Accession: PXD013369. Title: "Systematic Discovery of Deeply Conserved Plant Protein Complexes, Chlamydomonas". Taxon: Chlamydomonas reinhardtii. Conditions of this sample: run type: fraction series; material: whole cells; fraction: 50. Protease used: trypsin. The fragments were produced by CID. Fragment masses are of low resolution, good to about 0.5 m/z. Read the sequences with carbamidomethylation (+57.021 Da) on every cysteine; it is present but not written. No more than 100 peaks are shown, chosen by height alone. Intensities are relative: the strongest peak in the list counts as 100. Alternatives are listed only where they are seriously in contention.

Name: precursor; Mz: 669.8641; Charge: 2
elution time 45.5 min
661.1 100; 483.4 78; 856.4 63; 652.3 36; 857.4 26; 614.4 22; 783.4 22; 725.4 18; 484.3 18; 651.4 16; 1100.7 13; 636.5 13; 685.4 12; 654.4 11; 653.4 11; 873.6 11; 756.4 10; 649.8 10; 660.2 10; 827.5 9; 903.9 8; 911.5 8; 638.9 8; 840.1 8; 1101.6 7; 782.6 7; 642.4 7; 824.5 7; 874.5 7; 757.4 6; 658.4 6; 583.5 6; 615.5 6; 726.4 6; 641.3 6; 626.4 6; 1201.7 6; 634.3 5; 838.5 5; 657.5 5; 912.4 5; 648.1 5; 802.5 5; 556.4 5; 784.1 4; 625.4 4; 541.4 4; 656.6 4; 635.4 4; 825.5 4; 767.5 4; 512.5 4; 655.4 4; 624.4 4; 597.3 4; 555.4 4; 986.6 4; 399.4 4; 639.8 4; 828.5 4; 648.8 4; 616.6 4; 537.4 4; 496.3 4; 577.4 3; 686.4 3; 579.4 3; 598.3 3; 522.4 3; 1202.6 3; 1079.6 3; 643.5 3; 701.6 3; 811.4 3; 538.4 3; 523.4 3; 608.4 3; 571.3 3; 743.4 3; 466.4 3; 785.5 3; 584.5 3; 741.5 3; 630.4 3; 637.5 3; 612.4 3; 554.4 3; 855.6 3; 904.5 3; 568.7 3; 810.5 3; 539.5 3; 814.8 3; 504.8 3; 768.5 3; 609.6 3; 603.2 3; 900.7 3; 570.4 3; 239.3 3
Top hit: LVDALAAAMPPGGR
Estimated confidence: 0.90
Mods: none; Formula: C58H99N17O17S; Mass error: +0.8 ppm; Explained intensity: 52%; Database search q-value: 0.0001; From protein: tRNA (guanine(46)-N(7))-methyltransferase (CHLRE_04g213500v5, A0A2K3DTW5); Residues the ladder does not order: L1-A4, P10-R14
Annotated peaks: 483.4 (y5); 614.4 (y6); 685.4 (y7); 756.4 (y8); 827.5 (y9); 399.4 (b4); 512.5 (b5); 583.5 (b6); 654.4 (b7); 725.4 (b8); 856.4 (b9); 597.3 (y6-NH3); 636.5 (b7-H2O); 838.5 (b9-H2O); 555.4 (a6); 661.1 (parent-H2O²⁺); 484.3 (y5 isotope); 584.5 (b6 isotope); 615.5 (y6 isotope); 637.5 (b7-H2O isotope); 655.4 (b7 isotope); 686.4 (y7 isotope); 726.4 (b8 isotope); 757.4 (y8 isotope); 828.5 (y9 isotope); 857.4 (b9 isotope)